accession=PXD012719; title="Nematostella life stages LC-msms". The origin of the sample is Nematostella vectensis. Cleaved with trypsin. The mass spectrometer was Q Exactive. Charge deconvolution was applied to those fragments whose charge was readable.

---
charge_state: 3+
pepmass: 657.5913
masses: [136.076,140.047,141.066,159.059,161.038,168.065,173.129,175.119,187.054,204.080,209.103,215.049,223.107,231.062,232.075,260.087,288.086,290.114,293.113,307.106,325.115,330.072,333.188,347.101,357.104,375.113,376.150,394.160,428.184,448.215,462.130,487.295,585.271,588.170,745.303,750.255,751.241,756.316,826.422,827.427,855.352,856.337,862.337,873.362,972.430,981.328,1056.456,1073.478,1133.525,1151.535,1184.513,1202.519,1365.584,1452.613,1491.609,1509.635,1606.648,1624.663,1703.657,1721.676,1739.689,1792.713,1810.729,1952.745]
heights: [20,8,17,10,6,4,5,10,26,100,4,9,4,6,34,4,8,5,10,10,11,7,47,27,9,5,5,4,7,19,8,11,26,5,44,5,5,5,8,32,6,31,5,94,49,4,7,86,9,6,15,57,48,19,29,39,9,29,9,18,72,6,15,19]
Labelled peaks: a2 204.08, y7 873.36, y9 1073.48, y15 1739.69, y10 1202.52, y8 972.43, y11 1365.58, y3 333.19, y6 745.30, y13 1509.64, b2 232.08, y7-NH3 856.34, y14 1624.66, b3 347.10, y5 585.27, immonium Y 136.08, y12 1452.61, y4 448.22, y15-H2O 1721.68, y10-H2O 1184.51, y16 1810.73, internal YE 293.11, y1 175.12, y14-H2O 1606.65, b4 462.13, y9-NH3 1056.46, y7-H2O++ 428.18, internal DD 231.06, y7-H2O 855.35, y16-H2O 1792.71, internal DDGS 375.11, b7-H2O 751.24, internal YET-H2O 376.15, b6-H2O 588.17, b9-H2O 981.33, internal YET 394.16, internal DGS 260.09
Best match: C(cam)ADDGSYETVQC(cam)HDGTR
Assignment confidence: confident, 99%
Theoretical neutral mass: 1969.7531 Da | Error: -0.5 ppm | Intensity explained: 78% | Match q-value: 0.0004 | Precursor neutral mass: 1969.752 Da | Order not fixed by the main ion series: G15-T16